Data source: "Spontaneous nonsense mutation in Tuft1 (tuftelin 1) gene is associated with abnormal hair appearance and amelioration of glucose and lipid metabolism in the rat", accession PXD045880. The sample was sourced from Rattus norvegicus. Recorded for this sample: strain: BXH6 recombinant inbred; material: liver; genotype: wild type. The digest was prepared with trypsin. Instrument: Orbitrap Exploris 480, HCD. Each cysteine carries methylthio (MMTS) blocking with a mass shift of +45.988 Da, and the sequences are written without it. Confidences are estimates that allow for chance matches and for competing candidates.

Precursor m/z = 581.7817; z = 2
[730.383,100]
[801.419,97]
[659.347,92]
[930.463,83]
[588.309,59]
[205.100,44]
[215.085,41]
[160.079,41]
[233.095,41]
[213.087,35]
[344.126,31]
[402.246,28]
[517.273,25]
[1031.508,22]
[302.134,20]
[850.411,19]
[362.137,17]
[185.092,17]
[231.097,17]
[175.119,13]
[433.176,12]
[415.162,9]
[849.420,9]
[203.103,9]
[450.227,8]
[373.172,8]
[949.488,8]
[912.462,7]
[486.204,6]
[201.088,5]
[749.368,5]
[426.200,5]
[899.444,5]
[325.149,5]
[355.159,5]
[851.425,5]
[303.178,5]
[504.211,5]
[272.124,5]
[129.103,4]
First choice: MTEAAAADVQR - high, 99%
Modified residues: none
Monoisotopic mass: 1161.5448 Da
Error: +3.5 ppm
Share of listed intensity explained: 85%
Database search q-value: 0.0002
Protein match: Cytosolic non-specific dipeptidase (Cndp2, Q6Q0N1)
Protein positions: 44-54
Observed mass: 1161.549 Da
Order not shown by the fragments: none
Fragment matches: y1 (175.119), y2 (303.178), y3 (402.246), y4 (517.273), y5 (588.309), y6 (659.347), y7 (730.383), y8 (801.419), y9 (930.463), y10 (1031.508), b2 (233.095), b3 (362.137), b4 (433.176), b5 (504.211), b2-H2O (215.085), b3-H2O (344.126), b4-H2O (415.162), b5-H2O (486.204), a2 (205.100), internal-EA (201.088), internal-TE-CO (203.103), internal-TE-H2O (213.087), internal-TE (231.097), internal-EAA (272.124), internal-TEA (302.134), internal-TEAA (373.172)